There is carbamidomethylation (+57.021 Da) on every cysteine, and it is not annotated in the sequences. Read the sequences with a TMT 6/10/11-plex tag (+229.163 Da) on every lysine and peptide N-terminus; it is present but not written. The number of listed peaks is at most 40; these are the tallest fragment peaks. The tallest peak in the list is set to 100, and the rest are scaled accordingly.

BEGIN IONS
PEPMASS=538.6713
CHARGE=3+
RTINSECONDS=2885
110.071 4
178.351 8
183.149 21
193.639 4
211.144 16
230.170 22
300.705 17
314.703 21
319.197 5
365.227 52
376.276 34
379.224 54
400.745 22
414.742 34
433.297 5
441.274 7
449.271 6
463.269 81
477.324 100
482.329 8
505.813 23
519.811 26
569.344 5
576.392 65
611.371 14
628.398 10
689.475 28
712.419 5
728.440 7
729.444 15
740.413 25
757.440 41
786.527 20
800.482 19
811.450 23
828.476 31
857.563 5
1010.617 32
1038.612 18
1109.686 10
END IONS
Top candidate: RLEEAPLVTK [confident]
Modified residues: only the fixed ones; Molecular formula: C67[13C]8H130N16[15N]2O20; Calculated monoisotopic mass: 1612.9918 Da; Measured neutral mass: 1612.992 Da; Residues the ladder does not order: L2-E3
Fragment annotation: {"internal PL-CO": 183.15, "b1++": 193.64, "internal PL": 211.14, "tag ion": 230.17, "b3++": 314.70, "y1": 376.28, "b4++": 379.22, "b5++": 414.74, "b6++": 463.27, "y2": 477.32, "b2-NH3": 482.33, "b7++": 519.81, "b8++": 569.34, "y3": 576.39, "b3-NH3": 611.37, "b3": 628.40, "y4": 689.48, "a4": 729.44, "b4-NH3": 740.41, "b4": 757.44, "y5": 786.53, "a5": 800.48, "b5-NH3": 811.45, "b5": 828.48, "y6": 857.56, "a7": 1010.62, "b7": 1038.61}

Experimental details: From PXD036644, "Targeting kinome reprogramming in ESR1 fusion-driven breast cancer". The study covers Homo sapiens and Mus musculus. Sample details: material: patient-derived xenograft tumor; clinical group: ER-positive breast cancer; fraction: 04. Protease used: trypsin. Fragmentation: HCD; instrument: LTQ Orbitrap.